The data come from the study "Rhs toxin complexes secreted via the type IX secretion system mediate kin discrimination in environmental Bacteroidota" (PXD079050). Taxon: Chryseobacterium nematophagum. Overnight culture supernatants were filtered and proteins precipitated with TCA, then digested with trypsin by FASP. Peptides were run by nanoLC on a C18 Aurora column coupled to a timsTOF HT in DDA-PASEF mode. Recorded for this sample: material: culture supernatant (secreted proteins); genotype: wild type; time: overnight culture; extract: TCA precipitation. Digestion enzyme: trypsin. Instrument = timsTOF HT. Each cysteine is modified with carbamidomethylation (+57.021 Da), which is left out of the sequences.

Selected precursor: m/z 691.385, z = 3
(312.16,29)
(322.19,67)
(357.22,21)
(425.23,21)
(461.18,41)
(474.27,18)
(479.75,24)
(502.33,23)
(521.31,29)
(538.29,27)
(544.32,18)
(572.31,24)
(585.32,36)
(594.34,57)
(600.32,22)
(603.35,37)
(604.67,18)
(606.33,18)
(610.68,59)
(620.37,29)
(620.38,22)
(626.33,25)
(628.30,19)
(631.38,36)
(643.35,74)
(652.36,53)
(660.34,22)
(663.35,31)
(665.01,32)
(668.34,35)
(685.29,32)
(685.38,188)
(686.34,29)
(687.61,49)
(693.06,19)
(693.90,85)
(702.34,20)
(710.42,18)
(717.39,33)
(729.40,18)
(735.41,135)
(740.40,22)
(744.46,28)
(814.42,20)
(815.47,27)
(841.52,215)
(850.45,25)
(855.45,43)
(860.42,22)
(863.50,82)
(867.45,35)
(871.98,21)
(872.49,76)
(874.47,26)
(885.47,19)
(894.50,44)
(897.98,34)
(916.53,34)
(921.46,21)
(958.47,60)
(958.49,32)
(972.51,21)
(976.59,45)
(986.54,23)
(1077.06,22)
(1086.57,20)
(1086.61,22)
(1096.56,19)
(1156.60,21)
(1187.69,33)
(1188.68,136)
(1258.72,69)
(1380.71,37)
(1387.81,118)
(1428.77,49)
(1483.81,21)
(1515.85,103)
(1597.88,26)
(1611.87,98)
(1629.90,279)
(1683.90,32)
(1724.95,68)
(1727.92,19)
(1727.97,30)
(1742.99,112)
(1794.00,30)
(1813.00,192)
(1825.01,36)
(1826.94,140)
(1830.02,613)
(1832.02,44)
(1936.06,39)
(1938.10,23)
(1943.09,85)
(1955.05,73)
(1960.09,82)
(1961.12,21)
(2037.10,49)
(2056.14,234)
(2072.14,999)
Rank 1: ELSLNEKAPNIKDVFNLK
Chance of being right: 0.99
PTMs: none
Elemental formula: C93H154N24O29
Explained intensity: 57%
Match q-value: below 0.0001
Source protein: Uncharacterized protein (D1632_13190, A0A3M7L745)
Location: 325-342
Order not shown by the fragments: P9-N10, F15-K18
Peaks accounted for: [(521.31, "y4"), (620.37, "y5"), (735.41, "y6"), (863.50, "y7"), (976.59, "y8"), (1187.69, "y10"), (594.34, "y10(2+)"), (1258.72, "y11"), (693.90, "y12(2+)"), (1515.85, "y13"), (1629.90, "y14"), (1742.99, "y15"), (871.98, "y15(2+)"), (1830.02, "y16"), (610.68, "y16(3+)"), (1943.09, "y17"), (686.34, "b6"), (814.42, "b7"), (885.47, "b8"), (1096.56, "b10"), (603.35, "y5-NH3"), (717.39, "y6-H2O"), (1611.87, "y14-H2O"), (1724.95, "y15-H2O"), (1813.00, "y16-NH3"), (312.16, "b3-H2O"), (425.23, "b4-H2O"), (668.34, "b6-H2O"), (867.45, "b8-H2O"), (897.98, "b16-H2O(2+)"), (685.38, "precursor-H2O(3+)"), (2072.14, "precursor"), (474.27, "int. VFNL")]
Likely co-fragmented peptide: IFDEAGKLISSAPLEINKK/3 at m/z 691.73, with y4 502.33, y5 631.38, y6 744.46, y7 841.52, y10 1086.61, y18 1960.09